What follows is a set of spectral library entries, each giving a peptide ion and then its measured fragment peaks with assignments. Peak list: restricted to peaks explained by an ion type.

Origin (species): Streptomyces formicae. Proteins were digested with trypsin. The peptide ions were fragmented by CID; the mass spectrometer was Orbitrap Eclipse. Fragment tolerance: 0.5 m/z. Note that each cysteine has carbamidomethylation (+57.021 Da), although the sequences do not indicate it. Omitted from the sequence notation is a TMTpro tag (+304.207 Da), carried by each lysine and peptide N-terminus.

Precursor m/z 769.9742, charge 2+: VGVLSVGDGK
376.24 117 a1
404.24 312 b1
451.27 55 y1
461.29 92 b2
508.31 879 y2
532.33 43 a3
560.35 295 b3
605.41 33 y3-H2O
623.37 91 y3
662.36 33 y4-H2O
673.44 386 b4
674.39 43 b4 13C
680.40 537 y4
681.46 47 y4 13C
742.49 75 b5-H2O
760.46 107 b5
760.91 351 precursor-H2O^2
779.48 141 y5
841.57 173 b6-H2O
859.49 226 b6
866.50 420 y6
867.68 33 y6 13C
916.58 63 b7
979.55 353 y7
980.51 65 y7 13C
1031.59 999 b8
1032.66 152 b8 13C
1078.54 74 y8
1088.64 32 b9
1117.61 56 y9-H2O
1135.61 701 y9
Estimated probability: 0.99

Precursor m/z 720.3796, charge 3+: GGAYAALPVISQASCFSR
262.20 101 y2
409.26 207 y3
552.74 196 b9^2
569.22 421 y4
570.40 108 y4 13C
609.42 346 b10^2
617.45 98 y11-H2O^2
626.79 731 y11^2
653.35 257 b4
656.27 538 y5
657.27 269 y5 13C
727.31 172 y6
752.37 785 b13^2
795.42 472 b6
796.39 660 b14^2
855.37 187 y7
856.38 105 y7 13C
908.54 999 b7
909.50 674 b7 13C
942.31 225 y8
949.95 103 b16^2
993.46 194 b17^2
1055.55 105 y9
1251.59 291 y11
Estimated probability: 0.99

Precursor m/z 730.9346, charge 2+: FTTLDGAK
424.30 65 a1
451.29 173 y1
452.28 189 b1
522.34 44 y2
553.32 92 b2
579.38 999 y3
636.42 25 b3-H2O
654.36 75 b3
694.46 185 y4
695.60 43 y4 13C
722.05 507 precursor-H2O^2
749.35 29 b4-H2O
767.43 115 b4
807.49 121 y5
882.49 929 b5
908.58 97 y6
909.50 25 y6 13C
939.51 42 b6
1009.57 341 y7
Estimated probability: 0.99